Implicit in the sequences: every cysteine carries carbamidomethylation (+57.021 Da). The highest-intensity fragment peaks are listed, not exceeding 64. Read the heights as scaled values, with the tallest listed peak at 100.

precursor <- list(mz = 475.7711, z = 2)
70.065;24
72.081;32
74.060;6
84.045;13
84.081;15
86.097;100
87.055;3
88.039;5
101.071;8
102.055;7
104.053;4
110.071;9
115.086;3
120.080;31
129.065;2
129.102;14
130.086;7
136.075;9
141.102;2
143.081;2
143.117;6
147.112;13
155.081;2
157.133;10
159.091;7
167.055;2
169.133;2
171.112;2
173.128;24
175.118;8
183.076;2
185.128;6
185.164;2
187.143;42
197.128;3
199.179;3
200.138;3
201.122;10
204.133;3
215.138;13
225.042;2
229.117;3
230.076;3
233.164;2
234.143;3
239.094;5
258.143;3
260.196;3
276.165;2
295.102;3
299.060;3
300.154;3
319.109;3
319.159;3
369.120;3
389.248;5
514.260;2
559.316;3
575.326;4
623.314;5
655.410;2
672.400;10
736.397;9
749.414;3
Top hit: TILSLM[+15.9949]TR 95%
Modifications: oxidation on M6; Chemical formula: C40H75N11O13S; Calculated monoisotopic mass: 949.5267 Da; Error: +1.0 ppm; Matched intensity: 38%; Backbone bonds with an ion: 4 of 7; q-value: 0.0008; Source protein: ATP-citrate synthase (ACLY, A0A671Y249); Position in protein: 323-330; Organism: Sparus aurata; Precursor neutral mass: 949.528 Da; Residues whose order the peaks leave open: T1-I2, S4-M6
Interpreted peaks:
175.12 → y(1)
276.17 → y(2)
623.31 → y(5)
736.40 → y(6)
215.14 → b(2)
559.32 → y(5)-CH4SO
672.40 → y(6)-CH4SO
197.13 → b(2)-H2O
74.06 → a(1)
187.14 → a(2)
86.10 → immonium L/I
104.05 → immonium M

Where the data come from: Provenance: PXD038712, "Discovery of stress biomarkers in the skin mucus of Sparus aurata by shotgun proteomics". This one is from Sparus aurata. Enzyme: trypsin. Instrument for these spectra: Q Exactive.